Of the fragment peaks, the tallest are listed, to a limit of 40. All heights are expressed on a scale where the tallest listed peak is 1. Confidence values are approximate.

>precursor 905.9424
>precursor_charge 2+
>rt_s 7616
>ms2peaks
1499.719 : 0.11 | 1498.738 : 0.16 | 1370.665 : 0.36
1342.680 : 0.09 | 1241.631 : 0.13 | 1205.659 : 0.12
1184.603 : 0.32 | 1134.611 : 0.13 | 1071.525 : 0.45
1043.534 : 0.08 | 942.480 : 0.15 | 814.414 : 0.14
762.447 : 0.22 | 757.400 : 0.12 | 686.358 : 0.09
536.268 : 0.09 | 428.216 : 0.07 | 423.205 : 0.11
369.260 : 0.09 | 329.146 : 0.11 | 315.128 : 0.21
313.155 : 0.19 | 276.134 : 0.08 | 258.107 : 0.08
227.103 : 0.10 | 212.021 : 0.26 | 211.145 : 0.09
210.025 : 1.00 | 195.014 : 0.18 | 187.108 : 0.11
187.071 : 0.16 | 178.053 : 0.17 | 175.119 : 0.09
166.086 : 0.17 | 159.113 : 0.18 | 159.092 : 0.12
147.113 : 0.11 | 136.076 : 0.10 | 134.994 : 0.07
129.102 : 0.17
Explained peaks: 166.086 -> y1 | 313.155 -> y2 | 315.128 -> internal-GQE | 369.260 -> b3 | 423.205 -> y3-H2O | 428.216 -> internal-GQEL | 536.268 -> b10++ | 686.358 -> b6 | 757.400 -> b7 | 814.414 -> b8 | 942.480 -> b9 | 1043.534 -> a10 | 1071.525 -> b10 | 1184.603 -> b11 | 1241.631 -> b12 | 1342.680 -> a13 | 1370.665 -> b13 | 1498.738 -> b14
ID: VIREGMAGQELGEQFF, 99%
Mods: none; Monoisotopic mass: 1809.8720 Da; Precursor mass error: -1.0 ppm; Explained intensity: 44%; Bond coverage: 11 of 15; Neutral mass: 1809.870 Da

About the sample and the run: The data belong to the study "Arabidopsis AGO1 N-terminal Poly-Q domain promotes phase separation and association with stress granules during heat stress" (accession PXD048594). The sample comes from Arabidopsis thaliana. Sample conditions: material: seedlings, GFP immunoprecipitate. Digestion: trypsin. Acquisition was done on Q Exactive Plus.